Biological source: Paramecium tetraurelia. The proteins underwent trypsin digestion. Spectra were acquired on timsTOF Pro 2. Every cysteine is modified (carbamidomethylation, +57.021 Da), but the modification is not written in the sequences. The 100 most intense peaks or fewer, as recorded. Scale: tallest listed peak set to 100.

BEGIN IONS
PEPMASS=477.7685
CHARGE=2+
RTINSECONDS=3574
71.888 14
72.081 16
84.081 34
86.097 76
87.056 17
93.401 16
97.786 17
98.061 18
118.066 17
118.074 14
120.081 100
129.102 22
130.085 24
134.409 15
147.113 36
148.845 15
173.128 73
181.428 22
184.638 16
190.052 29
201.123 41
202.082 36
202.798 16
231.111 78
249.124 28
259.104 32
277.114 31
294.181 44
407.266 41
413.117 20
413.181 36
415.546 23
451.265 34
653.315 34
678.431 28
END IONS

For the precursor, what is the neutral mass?
953.522 Da, where the mass equals 2 times (m/z − 1.00728).

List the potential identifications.
EFATVLFK (confidence 0.90)

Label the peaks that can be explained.
* 120.08 = immonium F
* 86.10 = immonium L/I
* 173.13 = TV-CO internal
* 294.18 = y2+
* 201.12 = TV internal
* 407.27 = y3+
* 147.11 = y1+
* 84.08 = immonium K-NH3
* 259.10 = b2-H2O+
* 277.11 = b2+
* 249.12 = a2+
* 678.43 = y6+
* 130.09 = y1-NH3+
* 129.10 = y1-H2O+
* 72.08 = immonium V

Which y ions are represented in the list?
y1, y2, y3 and y6.

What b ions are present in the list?
b2.

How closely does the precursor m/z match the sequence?
From the calculated m/z, 477.7684, an error of +0.2 ppm follows.

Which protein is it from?
CP-type G domain-containing protein (GSPATT00033123001, A0BXK3), residues 193 to 200 (other genes whose proteins hold it: 1).